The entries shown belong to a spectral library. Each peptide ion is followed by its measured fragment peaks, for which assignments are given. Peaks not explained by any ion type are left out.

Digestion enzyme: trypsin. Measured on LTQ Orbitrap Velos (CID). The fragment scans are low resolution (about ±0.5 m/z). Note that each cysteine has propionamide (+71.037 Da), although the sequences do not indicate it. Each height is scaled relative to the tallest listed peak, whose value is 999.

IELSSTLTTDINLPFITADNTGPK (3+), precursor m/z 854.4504
580.97 953 y11++
631.32 389 y6
632.42 73 y6 iso1
637.59 116 y12++
692.57 68 b13-H2O++
701.51 467 b13++
702.41 379 y7
703.44 61 y7 iso1
726.48 98 b7-H2O
744.47 172 b7
745.50 64 b7 iso1
750.16 85 b14++
751.16 123 y14++
803.45 836 y8
804.50 167 y8 iso1
823.72 123 b15++
827.51 123 b8-H2O
828.49 53 b8-H2O iso1
871.04 55 b16-H2O++
880.27 250 b16++
909.59 424 y17++
916.42 343 y9
917.51 47 y9 iso1
921.69 185 b17-H2O++
930.67 200 b17++
946.67 50 b9
957.22 336 b18-H2O++ or y18-H2O++
966.23 289 y18++ or b18++
1016.67 91 y19++
1060.28 82 y20++
1061.47 119 b10
1062.53 45 b10 iso1
1063.64 105 y10
1064.63 56 y10 iso1
1103.85 49 y21++
1131.08 129 b21++
1142.68 133 y11-H2O
1156.73 57 b11-H2O
1157.87 42 b11-H2O iso1
1160.04 180 y22++ or b22++
1160.67 999 y11
1161.68 418 y11 iso1
1174.75 154 b11
1273.72 43 y12
1288.72 245 b12
1289.79 56 b12 iso1
1383.83 222 b13-H2O
1384.71 76 b13-H2O iso1
1387.84 44 y13
1401.75 443 b13
1402.92 150 b13 iso1
Confidence: 99%